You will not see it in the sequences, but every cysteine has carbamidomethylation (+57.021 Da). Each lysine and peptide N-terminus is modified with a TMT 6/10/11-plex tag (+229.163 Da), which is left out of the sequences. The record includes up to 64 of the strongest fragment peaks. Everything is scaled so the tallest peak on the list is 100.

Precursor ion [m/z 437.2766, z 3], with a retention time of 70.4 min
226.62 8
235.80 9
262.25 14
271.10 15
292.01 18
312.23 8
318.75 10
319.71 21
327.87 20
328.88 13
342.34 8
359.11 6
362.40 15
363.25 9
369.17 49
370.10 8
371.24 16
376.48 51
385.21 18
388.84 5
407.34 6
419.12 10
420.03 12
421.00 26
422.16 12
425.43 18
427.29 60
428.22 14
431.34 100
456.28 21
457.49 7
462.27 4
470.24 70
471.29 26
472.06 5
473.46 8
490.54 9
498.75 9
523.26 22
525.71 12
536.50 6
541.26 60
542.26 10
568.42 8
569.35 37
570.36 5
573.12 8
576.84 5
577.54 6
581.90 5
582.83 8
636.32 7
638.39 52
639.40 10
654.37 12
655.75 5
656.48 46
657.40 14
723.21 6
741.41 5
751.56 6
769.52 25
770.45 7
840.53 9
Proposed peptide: ILISLATGHR
Posterior probability: 0.99
Elemental formula: C56[13C]4H105N16[15N]O15; Monoisotopic mass: 1308.8081 Da; Intensity explained: 67%; Backbone bonds with an ion: 8 of 9; Source protein: Annexin A6 (ANXA6, P08133); Location: 500-509; Neutral mass: 1308.808 Da
Assigned peaks:
226.62 8 unknown
235.80 9 y4++
262.25 14 y5-H2O++
271.10 15 y5++
292.01 18 unknown
312.23 8 y2
318.75 10 unknown
319.71 21 unknown
327.87 20 y6++
328.88 13 unknown
342.34 8 unknown
359.11 6 unknown
362.40 15 unknown
363.25 9 unknown
369.17 49 y3
370.10 8 y3 iso1
371.24 16 y7++
376.48 51 b5-H2O++
385.21 18 b5++
388.84 5 unknown
407.34 6 unknown
419.12 10 unknown
420.03 12 unknown
421.00 26 b6++
422.16 12 unknown
425.43 18 unknown
427.29 60 unknown
428.22 14 unknown
431.34 100 p-H2O+++
456.28 21 b2
457.49 7 unknown
462.27 4 b7-H2O++
470.24 70 y4
471.29 26 unknown
472.06 5 unknown
473.46 8 unknown
490.54 9 unknown
498.75 9 unknown
523.26 22 y5-H2O
525.71 12 unknown
536.50 6 unknown
541.26 60 y5
542.26 10 y5 iso1
568.42 8 b9++
569.35 37 b3
570.36 5 b3 iso1
573.12 8 unknown
576.84 5 unknown
577.54 6 unknown
581.90 5 unknown
582.83 8 unknown
636.32 7 y6-H2O
638.39 52 b4-H2O
639.40 10 b4-H2O iso1
654.37 12 y6
655.75 5 unknown
656.48 46 b4
657.40 14 b4 iso1
723.21 6 unknown
741.41 5 y7
751.56 6 unknown
769.52 25 b5
770.45 7 b5 iso1
840.53 9 b6

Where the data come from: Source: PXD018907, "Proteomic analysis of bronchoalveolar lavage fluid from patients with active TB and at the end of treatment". Origin (species): Homo sapiens. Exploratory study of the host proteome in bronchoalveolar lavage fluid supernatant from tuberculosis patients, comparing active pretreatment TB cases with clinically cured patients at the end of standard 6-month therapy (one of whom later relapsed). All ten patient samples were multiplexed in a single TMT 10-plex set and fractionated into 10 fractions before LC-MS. The sample: material: bronchoalveolar lavage fluid supernatant; mixed groups: active TB pretreatment and end of treatment in one TMT set; extract: albumin and IgG depleted, C18 StageTip fractionated peptides; fraction: fraction 9. Digestion enzyme: trypsin. Instrument: Orbitrap Fusion Lumos, CID. Expect fragment mass errors of up to 0.5 m/z.